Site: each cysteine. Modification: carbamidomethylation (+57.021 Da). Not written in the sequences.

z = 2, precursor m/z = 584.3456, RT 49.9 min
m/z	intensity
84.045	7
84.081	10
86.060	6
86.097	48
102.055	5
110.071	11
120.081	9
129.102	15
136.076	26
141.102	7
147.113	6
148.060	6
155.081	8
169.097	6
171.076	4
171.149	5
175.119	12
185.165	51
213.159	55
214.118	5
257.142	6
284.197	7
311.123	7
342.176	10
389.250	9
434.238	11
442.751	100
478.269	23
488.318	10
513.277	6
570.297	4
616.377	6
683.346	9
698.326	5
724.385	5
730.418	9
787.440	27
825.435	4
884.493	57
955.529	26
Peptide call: LVAPGNQVTLR, probability 99%
Precursor mass error: -0.4 ppm
Cleavages seen: 8 of 10
Protein: Procollagen C-endopeptidase enhancer 1 (PCOLCE, Q15113)
Residues: 120-130
Taxon: Homo sapiens
Residues whose order the peaks leave open: L1-V2, T9-L10
Peak labels: 442.75: y8++; 884.49: y8; 213.16: b2; 185.17: a2; 86.10: imm. L/I; 787.44: y7; 955.53: y9; 478.27: y9++; 175.12: y1; 434.24: y8-NH3++; 342.18: NQV internal; 488.32: y4; 389.25: y3; 730.42: y6; 155.08: PG internal; 84.05: imm. Q-NH3; 284.20: b3; 141.10: AP-CO internal; 616.38: y5; 169.10: AP internal

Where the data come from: Sample from Homo sapiens. Recorded for this sample: material: lung tissue; clinical group: lung adenocarcinoma tumor; method: nanoLC-MS/MS, Q Exactive Plus, data-dependent, label-free. Spectra were acquired by HCD fragmentation.